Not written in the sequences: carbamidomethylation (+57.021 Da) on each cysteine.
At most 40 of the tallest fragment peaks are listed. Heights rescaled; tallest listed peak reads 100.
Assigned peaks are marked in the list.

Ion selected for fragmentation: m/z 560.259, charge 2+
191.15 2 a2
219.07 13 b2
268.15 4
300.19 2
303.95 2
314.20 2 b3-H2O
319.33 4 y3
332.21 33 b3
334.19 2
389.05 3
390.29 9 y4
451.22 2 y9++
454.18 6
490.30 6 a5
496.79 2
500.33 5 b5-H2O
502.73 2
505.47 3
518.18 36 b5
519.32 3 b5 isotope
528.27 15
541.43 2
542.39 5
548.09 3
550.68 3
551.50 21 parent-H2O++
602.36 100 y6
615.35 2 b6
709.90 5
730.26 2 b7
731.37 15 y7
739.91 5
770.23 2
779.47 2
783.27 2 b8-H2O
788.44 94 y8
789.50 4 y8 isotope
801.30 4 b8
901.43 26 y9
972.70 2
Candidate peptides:
1. M(+15.99)ALGEPDASGR (0.99)
Mods: oxidation on M1
Chemical formula: C44H74N14O18S
Bonds covered: 7 of 10
Precursor neutral mass: 1118.503 Da
Order taken from the database: M1-A2, S9-R11

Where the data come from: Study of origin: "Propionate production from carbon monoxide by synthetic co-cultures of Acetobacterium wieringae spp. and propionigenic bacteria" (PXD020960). Organisms in this study: Acetobacterium wieringae and Anaerotignum neopropionicum DSM 3847. Sample details: strain: Acetobacterium wieringae strain JM + Anaerotignum neopropionicum DSM 3847; material: cell pellet; treatment: carbon monoxide with 20 mM acetate; medium: basal medium with 1 mM formate, 0.1 g/L yeast extract, 20 mM acetate, CO/N2/CO2 (50:30:20) headspace; time: day 4; extract: SDS lysate, in-gel trypsin digest; fraction: gel slice 1. The proteins had been digested by trypsin. Tandem mass spectra were obtained on LTQ Orbitrap by means of CID fragmentation. MS2 resolution: low (0.5 m/z tolerance).